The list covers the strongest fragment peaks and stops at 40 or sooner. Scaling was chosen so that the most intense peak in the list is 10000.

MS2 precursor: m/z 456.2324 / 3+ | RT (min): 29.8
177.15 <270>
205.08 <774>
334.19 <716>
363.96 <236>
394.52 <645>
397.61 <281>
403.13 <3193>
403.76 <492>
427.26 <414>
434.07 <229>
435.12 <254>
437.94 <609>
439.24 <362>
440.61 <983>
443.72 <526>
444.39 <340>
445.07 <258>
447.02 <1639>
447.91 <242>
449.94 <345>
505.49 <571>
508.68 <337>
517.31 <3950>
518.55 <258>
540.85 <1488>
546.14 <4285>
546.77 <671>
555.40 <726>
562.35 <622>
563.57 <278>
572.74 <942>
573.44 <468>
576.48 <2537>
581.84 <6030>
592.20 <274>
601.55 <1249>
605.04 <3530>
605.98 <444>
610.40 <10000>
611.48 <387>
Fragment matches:
* 427.26 = y3
* 555.40 = y4
* 403.13 = y6^2+
* 517.31 = y8^2+
* 581.84 = y9^2+
* 610.40 = y10^2+
* 205.08 = b2
* 334.19 = b3
* 447.02 = b4
* 562.35 = b5
* 572.74 = y9-H2O^2+
* 601.55 = y10-H2O^2+
* 177.15 = a2
* 447.91 = b4 iso1
Sequence: FGELDNK[Label:13C(6)15N(2)]QNQR[Label:13C(6)15N(4)]
Conf.: secure
Chemical formula: C44[13C]12H89N13[15N]6O20 | Theoretical neutral mass: 1365.6756 Da | Error: -0.2 ppm | Explained intensity: 59% | Cleavages seen: 7 of 10 | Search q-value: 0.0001 | Source protein: Phosphoribosylformylglycinamidine synthase subunit PurL (purL, A6QFS7) | Observed mass: 1365.675 Da

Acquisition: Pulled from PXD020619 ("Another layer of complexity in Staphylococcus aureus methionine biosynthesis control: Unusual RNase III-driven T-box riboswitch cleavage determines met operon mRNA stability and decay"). Species: Staphylococcus aureus subsp. aureus str. Newman. The protease here was trypsin. Peptide fragmentation: CID. The fragment scans are low resolution (about ±0.5 m/z).